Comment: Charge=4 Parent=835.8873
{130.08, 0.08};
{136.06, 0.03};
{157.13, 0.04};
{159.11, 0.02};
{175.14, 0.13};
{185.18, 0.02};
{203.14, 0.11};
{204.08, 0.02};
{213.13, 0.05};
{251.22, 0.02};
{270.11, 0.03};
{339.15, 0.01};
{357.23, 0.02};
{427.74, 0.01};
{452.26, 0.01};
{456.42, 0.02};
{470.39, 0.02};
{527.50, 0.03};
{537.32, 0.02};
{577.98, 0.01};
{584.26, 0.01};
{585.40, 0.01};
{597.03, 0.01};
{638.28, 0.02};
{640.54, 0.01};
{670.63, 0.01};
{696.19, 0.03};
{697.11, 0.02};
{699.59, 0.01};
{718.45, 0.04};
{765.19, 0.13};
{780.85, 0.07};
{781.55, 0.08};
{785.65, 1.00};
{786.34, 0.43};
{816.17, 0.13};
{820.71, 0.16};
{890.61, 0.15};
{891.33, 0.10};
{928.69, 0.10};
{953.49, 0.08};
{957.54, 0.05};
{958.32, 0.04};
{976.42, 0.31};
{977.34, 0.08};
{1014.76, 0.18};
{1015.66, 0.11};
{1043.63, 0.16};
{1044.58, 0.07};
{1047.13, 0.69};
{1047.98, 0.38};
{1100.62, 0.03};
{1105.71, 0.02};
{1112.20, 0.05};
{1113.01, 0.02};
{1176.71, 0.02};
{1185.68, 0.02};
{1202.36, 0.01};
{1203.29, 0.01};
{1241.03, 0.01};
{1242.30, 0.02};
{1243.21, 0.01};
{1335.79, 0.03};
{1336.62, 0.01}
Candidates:
1) TTPDGSIGEMEHPENDLRPLPDVAMTGTCTR (98%)
PTMs: none
Calculated mass: 3339.5170 Da
Explained intensity: 36%
Backbone bonds with an ion: 10 of 30
Protein match: Protocadherin 1 (Pcdh1, F7BJK1)
Observed mass: 3339.520 Da
Order not fixed by the main ion series: G5-I7, G8-M10, P13-D16, L17-T26, G27-T30
Assigned peaks: 175.14 y1 +R; 537.32 y5; 816.17 y15^2+; 1043.63 y19^2+; 696.19 y19^3+; 1112.20 y20^2+ +H; 1176.71 y21^2+ +E; 890.61 y24^3+ +GEM; 976.42 y27^3+ +GSI; 1014.76 y28^3+ +D; 1047.13 y29^3+ +P; 203.14 b2 +TT; 157.13 y1-H2O; 185.18 b2-H2O

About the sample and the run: In terms of species, the sample is from Mus musculus. Recorded for this sample: strain: Swiss; material: brain synaptic membrane fraction; time: postnatal day 15. Protease for the digest: trypsin. Measured on Orbitrap Fusion (HCD). Fragments were measured at unit resolution, so match them within 0.5 m/z.